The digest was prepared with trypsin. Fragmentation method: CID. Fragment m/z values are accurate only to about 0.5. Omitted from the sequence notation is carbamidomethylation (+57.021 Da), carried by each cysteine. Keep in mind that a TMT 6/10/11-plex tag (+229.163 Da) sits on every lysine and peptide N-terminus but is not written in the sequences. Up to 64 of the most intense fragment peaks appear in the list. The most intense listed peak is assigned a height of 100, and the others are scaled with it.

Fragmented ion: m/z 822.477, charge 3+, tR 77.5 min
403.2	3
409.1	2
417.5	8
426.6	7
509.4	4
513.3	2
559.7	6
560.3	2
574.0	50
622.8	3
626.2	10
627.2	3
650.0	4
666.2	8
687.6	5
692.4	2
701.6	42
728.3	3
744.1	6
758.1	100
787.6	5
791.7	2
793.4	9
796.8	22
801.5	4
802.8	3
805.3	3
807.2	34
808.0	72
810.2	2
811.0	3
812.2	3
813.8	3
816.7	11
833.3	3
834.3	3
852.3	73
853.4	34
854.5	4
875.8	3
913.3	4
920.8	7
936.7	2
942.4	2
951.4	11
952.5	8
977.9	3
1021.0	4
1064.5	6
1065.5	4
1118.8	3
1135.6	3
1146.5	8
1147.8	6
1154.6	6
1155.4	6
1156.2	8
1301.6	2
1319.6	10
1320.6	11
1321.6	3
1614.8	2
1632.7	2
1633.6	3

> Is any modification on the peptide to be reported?
No, there is none to report.

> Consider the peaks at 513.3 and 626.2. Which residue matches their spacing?
The match is leucine or isoleucine (L/I): gap 112.9, residue mass 113.1.

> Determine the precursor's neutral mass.
Using (m/z − 1.00728) × 3, the mass is 2464.409 Da.

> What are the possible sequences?
1) FKVPSEPSALVPELSPGPR (confidence 99%)

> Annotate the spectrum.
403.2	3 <?>
409.1	2 <y4-NH3>
417.5	8 <b3++ or y8-H2O++>
426.6	7 <y8++>
509.4	4 <?>
513.3	2 <y5>
559.7	6 <?>
560.3	2 <?>
574.0	50 <b6++>
622.8	3 <?>
626.2	10 <y6>
627.2	3 <y6 iso1>
650.0	4 <?>
666.2	8 <b8++>
687.6	5 <?>
692.4	2 <?>
701.6	42 <b9++>
728.3	3 <?>
744.1	6 <?>
758.1	100 <b10++>
787.6	5 <?>
791.7	2 <?>
793.4	9 <?>
796.8	22 <?>
801.5	4 <?>
802.8	3 <?>
805.3	3 <?>
807.2	34 <b11++>
808.0	72 <?>
810.2	2 <?>
811.0	3 <?>
812.2	3 <?>
813.8	3 <?>
816.7	11 <?>
833.3	3 <b3>
834.3	3 <?>
852.3	73 <y8>
853.4	34 <y8 iso1>
854.5	4 <?>
875.8	3 <?>
913.3	4 <?>
920.8	7 <?>
936.7	2 <?>
942.4	2 <?>
951.4	11 <y9>
952.5	8 <y9 iso1>
977.9	3 <?>
1021.0	4 <?>
1064.5	6 <y10>
1065.5	4 <y10 iso1>
1118.8	3 <?>
1135.6	3 <y11>
1146.5	8 <b6>
1147.8	6 <?>
1154.6	6 <?>
1155.4	6 <?>
1156.2	8 <?>
1301.6	2 <y13-H2O>
1319.6	10 <y13>
1320.6	11 <?>
1321.6	3 <?>
1614.8	2 <y16-H2O>
1632.7	2 <y16>
1633.6	3 <y16 iso1>